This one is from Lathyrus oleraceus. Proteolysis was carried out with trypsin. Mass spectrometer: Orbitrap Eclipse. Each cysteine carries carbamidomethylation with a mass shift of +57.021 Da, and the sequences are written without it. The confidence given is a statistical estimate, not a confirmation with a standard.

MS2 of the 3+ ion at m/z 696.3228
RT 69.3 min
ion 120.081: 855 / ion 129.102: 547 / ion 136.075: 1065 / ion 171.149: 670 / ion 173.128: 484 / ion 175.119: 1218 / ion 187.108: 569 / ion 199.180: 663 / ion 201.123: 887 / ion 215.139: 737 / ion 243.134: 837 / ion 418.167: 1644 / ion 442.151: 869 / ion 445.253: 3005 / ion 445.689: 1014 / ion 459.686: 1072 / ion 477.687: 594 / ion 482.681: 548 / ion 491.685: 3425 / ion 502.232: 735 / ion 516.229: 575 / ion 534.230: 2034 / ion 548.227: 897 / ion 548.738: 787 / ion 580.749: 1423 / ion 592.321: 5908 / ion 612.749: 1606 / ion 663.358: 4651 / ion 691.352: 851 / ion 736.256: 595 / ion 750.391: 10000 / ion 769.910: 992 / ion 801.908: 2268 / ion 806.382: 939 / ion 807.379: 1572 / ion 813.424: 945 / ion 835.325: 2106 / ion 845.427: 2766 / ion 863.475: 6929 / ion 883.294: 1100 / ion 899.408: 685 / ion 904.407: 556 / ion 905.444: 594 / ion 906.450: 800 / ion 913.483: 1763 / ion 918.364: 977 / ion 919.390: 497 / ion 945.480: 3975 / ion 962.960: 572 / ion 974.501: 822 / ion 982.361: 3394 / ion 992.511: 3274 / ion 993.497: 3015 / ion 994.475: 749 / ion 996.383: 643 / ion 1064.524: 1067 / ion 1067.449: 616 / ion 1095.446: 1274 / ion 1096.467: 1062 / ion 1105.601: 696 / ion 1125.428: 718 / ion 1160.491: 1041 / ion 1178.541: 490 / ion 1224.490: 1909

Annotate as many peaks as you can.
175.12 = y1 +R; 445.25 = y4 +GNV; 592.32 = y5 +F; 663.36 = y6 +A; 750.39 = y7 +S; 863.48 = y8 +L; 992.51 = y9 +E; 1105.60 = y10 +L; 187.11 = b2 +VS; 835.33 = b7; 418.17 = b7++; 982.36 = b8 +M[Oxidation]; 491.69 = b8++; 1095.45 = b9 +L; 548.23 = b9++; 1224.49 = b10 +E; 612.75 = b10++; 974.50 = y9-H2O; 918.36 = b8-CH4SO; 482.68 = b8-H2O++; 1160.49 = b10-CH4SO; 1067.45 = a9; 173.13 = int(LS-CO); 201.12 = int(LS); 215.14 = int(LE-CO); 243.13 = int(LE); 120.08 = immonium F

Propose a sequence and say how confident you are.
VSDRDM[Oxidation]DM[Oxidation]LELSAFGNVR
Confidence: 0.99
Other candidates: none in contention

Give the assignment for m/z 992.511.
The peak at m/z 992.511 is assigned to y9, which represents the last 9 residues (ELSAFGNVR), charge 1+.

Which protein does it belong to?
HNH nuclease domain-containing protein (KIW84_041654, A0A9D5ALM9, Pisum sativum), residues 171 to 188.